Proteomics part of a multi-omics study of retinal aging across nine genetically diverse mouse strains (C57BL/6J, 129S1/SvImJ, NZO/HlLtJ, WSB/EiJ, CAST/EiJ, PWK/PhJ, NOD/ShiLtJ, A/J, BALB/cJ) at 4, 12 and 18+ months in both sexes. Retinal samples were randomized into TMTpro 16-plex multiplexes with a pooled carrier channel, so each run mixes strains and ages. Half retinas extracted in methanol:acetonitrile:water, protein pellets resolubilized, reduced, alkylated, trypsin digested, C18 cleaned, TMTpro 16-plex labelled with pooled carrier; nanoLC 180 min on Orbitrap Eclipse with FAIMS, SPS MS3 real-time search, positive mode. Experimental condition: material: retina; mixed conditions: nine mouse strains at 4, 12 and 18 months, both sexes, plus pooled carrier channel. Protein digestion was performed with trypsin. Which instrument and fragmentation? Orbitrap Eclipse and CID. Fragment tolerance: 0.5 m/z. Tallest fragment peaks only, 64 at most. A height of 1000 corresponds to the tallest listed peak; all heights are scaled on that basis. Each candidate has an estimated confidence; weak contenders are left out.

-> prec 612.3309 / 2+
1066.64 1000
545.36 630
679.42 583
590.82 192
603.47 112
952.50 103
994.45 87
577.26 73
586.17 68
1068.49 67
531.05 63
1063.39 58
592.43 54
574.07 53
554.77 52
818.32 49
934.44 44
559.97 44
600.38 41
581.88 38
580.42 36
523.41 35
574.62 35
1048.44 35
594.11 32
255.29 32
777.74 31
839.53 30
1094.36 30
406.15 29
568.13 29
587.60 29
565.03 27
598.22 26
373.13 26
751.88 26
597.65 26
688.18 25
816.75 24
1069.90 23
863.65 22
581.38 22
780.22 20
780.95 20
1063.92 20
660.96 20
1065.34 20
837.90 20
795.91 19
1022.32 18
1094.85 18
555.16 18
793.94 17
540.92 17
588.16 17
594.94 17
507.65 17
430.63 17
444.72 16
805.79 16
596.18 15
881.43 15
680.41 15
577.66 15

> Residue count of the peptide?
Residues: 9.

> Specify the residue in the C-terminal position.
Arginine (R)

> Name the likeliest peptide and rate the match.
- [TMTpro]-TGTDTTAPR - 0.95

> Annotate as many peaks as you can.
y5 (545.36); y8 (818.32); b1 (406.15); b4 (679.42); b7 (952.50); b7-18 (934.44); p-18^2 (603.47); b4 iso1 (680.41)

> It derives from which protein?
Microtubule-associated protein 6 (Map6, Q7TSJ2), residues 774 to 782.

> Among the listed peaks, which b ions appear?
b1, b4 and b7.

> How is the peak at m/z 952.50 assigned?
The signal at m/z 952.50 corresponds to b7, namely the first 7 residues (TGTDTTA), charge 1+.

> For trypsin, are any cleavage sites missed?
The peptide contains none.